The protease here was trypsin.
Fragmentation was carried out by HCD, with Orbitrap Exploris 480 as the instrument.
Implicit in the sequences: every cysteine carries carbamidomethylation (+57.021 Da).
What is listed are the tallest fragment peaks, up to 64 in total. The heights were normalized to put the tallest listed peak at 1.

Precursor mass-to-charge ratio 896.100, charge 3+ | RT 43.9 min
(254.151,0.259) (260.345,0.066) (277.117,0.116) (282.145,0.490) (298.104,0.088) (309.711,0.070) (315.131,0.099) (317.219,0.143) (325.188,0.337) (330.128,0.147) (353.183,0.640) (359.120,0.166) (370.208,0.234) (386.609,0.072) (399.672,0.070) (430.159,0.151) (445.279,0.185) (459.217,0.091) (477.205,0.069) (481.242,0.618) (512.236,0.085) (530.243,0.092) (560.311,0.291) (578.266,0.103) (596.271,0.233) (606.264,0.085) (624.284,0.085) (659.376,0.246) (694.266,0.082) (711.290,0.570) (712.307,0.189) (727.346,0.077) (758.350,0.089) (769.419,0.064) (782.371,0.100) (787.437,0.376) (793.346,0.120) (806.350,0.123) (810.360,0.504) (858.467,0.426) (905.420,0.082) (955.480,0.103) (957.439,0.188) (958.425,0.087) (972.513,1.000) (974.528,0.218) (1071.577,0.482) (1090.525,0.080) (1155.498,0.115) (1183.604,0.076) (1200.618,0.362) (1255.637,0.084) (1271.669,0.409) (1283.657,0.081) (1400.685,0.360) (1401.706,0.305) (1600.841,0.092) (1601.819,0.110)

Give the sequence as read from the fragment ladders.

The precursor's neutral mass is 2685.278 Da, given m/z 896.100 and charge 3+.

y series read C-terminus first; origin at water plus a proton (19.018):
y? 317.219: +298.201 = an unread stretch
y? 445.279: +128.060 = Q
y? 560.311: +115.032 = D
y? 659.376: +99.065 = V
y? 787.437: +128.061 = Q
y? 858.467: +71.030 = A
y? 972.513: +114.046 = N
y? 1071.577: +99.064 = V
y? 1200.618: +129.041 = E
y? 1271.669: +71.051 = A
y? 1600.841: +329.172 = an unread stretch
MH+ minus the last y ion: 1085.44 = an unread stretch

From the N-terminus, the b series, with one proton (1.007) as its origin:
b? 282.145: +281.138 = an unread stretch
b? 353.183: +71.038 = A
b? 481.242: +128.059 = Q
b? 596.271: +115.029 = D
b? 711.290: +115.019 = D
b? 810.360: +99.070 = V
b? 957.439: +147.079 = F

Across the two ladders, b 957.439 to the complement of y 1600.841: 129.01 = E

Sequence with mass gaps: [281.138 Da]AQDDVFE[329.172 Da]AEVNAQVDQ[298.201 Da].

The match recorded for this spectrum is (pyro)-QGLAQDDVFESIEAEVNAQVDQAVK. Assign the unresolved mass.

281.138 = (pyro)-QGL (calculated 281.138)
329.172 = SIE (calculated 329.159)
298.201 = AVK (calculated 298.200)
Calculated mass 2685.277 Da; observed 2685.278 Da.

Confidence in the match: 99%
Fragment assignments:
972.51 y(9)+
353.18 b(4)+
481.24 b(5)+
711.29 b(7)+
810.36 b(8)+
282.15 b(3)+
1071.58 y(10)+
858.47 y(8)+
1271.67 y(12)+
787.44 y(7)+
1200.62 y(11)+
1400.69 y(13)+
325.19 a(4)+
560.31 y(5)+
254.15 a(3)+
659.38 y(6)+
370.21 int GLAQ
596.27 b(6)+
957.44 b(9)+
445.28 y(4)+
359.12 int QDD
430.16 int AQDD
330.13 int DDV
317.22 y(3)+
793.35 b(8)-NH3+
277.12 int FE
1155.50 b(11)-H2O+
578.27 b(6)-H2O+
955.48 y(9)-NH3+
782.37 a(8)+
315.13 int AQD
1600.84 y(15)+
694.27 b(7)-NH3+
1183.60 y(11)-NH3+
769.42 y(7)-H2O+